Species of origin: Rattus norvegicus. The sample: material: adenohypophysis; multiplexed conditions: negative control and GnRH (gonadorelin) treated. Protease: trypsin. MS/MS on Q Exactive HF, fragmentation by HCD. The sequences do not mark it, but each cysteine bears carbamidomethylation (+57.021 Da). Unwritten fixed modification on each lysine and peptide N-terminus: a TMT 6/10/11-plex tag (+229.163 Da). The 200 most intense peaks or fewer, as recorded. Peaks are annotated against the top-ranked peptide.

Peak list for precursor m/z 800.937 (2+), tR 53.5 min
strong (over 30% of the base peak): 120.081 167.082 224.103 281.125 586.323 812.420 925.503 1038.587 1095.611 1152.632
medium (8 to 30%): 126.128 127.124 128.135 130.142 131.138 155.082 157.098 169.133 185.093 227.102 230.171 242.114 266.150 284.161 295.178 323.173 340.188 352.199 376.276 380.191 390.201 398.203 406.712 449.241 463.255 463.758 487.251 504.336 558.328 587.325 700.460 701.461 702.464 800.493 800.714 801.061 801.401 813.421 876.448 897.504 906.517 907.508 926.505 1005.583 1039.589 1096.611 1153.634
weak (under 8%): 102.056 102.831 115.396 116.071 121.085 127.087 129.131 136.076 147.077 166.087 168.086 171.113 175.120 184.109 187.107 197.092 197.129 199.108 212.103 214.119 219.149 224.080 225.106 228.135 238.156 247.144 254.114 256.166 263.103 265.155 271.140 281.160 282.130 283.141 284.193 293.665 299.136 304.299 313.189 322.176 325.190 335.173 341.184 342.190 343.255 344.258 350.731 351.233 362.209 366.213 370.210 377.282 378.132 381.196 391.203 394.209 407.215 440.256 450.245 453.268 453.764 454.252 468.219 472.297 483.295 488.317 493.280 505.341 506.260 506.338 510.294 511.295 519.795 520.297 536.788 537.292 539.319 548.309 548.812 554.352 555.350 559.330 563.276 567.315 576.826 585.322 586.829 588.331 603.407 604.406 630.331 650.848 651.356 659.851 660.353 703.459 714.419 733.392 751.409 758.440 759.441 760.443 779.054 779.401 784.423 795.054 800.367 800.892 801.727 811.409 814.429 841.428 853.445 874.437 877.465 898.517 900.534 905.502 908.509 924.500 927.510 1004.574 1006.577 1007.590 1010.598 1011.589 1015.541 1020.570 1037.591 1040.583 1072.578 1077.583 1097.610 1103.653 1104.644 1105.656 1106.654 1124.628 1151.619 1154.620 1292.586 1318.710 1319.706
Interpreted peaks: 166.087 -> y1 +F | 265.155 -> y2 +V | 449.241 -> y4 +PS | 506.260 -> y5 +G | 1015.541 -> y10 | 390.201 -> b1 +C | 487.251 -> b2 +P | 586.323 -> b3 +V | 812.420 -> b5 +PE | 925.503 -> b6 +L | 1038.587 -> b7 +L | 1095.611 -> b8 +G | 1152.632 -> b9 +G | 247.144 -> y2-H2O | 1020.570 -> b7-H2O | 1318.710 -> b11-H2O | 362.209 -> a1 | 558.328 -> a3 | 784.423 -> a5 | 897.504 -> a6 | 1010.598 -> a7 | 127.087 -> internal GP-CO | 155.082 -> internal GP | 157.098 -> internal PS-CO | 167.082 -> internal PS-H2O | 169.133 -> internal PV-CO | 171.113 -> internal LG | 185.093 -> internal PS | 187.107 -> internal SV | 197.129 -> internal PV | 199.108 -> internal PE-CO | 212.103 -> internal GGP | 224.103 -> internal GPS-H2O | 227.102 -> internal PE | 228.135 -> internal LGG | 242.114 -> internal GPS | 266.150 -> internal PSV-H2O | 284.161 -> internal PSV | 299.136 -> internal GGPS | 322.176 -> internal PEL-H2O | 325.190 -> internal LGGP | 340.188 -> internal PEL | 341.184 -> internal GPSV | 453.268 -> internal PELL | 510.294 -> internal PELLG | 567.315 -> internal PELLGG | 102.056 -> Imm-E | 120.081 -> Imm-F | 230.171 -> tag ion | 126.128 -> tag reporter | 127.124 -> tag reporter | 128.135 -> tag reporter | 129.131 -> tag reporter | 130.142 -> tag reporter | 131.138 -> tag reporter | 121.085 -> Imm-F iso1 | 168.086 -> internal PS-H2O iso1 | 225.106 -> internal GPS-H2O iso1 | 342.190 -> internal GPSV iso1 | 391.203 -> b1 iso1 | 450.245 -> y4 iso1 | 511.295 -> internal PELLG iso1 | 559.330 -> a3 iso1 | 587.325 -> b3 iso1 | 588.331 -> b3 iso2 | 813.421 -> b5 iso1 | 814.429 -> b5 iso2 | 926.505 -> b6 iso1 | 927.510 -> b6 iso2 | 1039.589 -> b7 iso1 | 1096.611 -> b8 iso1 | 1097.610 -> b8 iso2 | 1153.634 -> b9 iso1 | 1319.706 -> b11-H2O iso1
Interpretation: CPVPELLGGPSVF (confidence 99%)
PTMs: only the fixed ones; Intensity explained: 62%; Backbone bonds with an ion: 10 of 12; Observed mass: 1599.859 Da; Cleavage: one end was not made by the enzyme